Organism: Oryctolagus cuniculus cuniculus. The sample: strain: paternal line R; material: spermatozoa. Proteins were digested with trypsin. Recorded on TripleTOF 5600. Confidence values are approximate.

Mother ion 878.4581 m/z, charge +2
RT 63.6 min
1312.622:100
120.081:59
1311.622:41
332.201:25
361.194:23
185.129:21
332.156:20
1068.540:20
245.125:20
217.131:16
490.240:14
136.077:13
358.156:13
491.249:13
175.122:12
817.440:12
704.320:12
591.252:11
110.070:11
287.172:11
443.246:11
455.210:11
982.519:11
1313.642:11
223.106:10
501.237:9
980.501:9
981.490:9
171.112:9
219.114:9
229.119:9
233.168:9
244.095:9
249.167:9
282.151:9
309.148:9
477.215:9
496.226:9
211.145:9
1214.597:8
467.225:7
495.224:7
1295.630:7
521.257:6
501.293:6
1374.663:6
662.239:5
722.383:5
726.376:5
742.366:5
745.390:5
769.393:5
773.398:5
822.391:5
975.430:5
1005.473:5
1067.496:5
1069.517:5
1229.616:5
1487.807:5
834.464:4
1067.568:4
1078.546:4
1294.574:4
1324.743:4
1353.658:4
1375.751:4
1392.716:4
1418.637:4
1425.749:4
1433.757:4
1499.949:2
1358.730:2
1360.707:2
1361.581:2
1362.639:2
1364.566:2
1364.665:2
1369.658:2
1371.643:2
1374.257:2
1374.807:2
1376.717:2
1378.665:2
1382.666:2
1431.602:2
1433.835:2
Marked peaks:
- y1, 175.122
- y2, 361.194
- y3, 490.240
- y7, 980.501
- y8, 1067.496
- y9, 1214.597
- y10, 1311.622
- b2, 185.129
- b3, 332.201
- int(YLVD), 491.249
- int(PFSY), 495.224
- immonium F, 120.081
- immonium Y, 136.077
ID: IAFIPFSYLVDEWR (very high)
Molecular formula: C87H122N18O21
Precursor mass error: -0.9 ppm
Share of listed intensity explained: 30%
Cleavages seen: 9 of 13
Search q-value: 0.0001
From protein: Angiotensin-converting enzyme (ACE, P12822)
Species: Oryctolagus cuniculus
Neutral mass: 1754.902 Da
Order not shown by the fragments: I1-A2, Y8-D11